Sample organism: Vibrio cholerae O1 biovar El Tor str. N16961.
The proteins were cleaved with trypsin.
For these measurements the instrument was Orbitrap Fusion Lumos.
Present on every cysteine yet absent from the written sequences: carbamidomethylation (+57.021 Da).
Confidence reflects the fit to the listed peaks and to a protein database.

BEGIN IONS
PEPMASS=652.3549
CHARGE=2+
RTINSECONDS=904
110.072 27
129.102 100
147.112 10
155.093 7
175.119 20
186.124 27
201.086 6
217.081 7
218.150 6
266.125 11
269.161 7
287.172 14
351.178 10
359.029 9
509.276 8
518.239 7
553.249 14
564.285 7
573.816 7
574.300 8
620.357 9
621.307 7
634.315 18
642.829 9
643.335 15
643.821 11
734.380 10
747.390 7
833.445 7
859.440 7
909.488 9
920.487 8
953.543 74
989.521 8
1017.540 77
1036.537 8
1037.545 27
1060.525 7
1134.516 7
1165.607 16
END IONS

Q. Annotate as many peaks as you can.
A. 175.12 (y(1)), 621.31 (y(5)), 734.38 (y(6)), 833.45 (y(7)), 920.49 (y(8)), 1017.54 (y(9)), 509.28 (y(9)(2+)), 287.17 (b(3)), 953.54 (y(9)-CH4SO), 269.16 (b(3)-H2O), 620.36 (precursor-CH4SO(2+))

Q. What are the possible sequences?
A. TGKPSVIAM[Oxidation]VER 99%

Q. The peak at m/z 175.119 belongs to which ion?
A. The m/z 175.119 peak is y(1), meaning the last residue (R), charge 1+.

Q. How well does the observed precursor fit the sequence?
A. Calculated m/z 652.3556 implies an error of -1.0 ppm.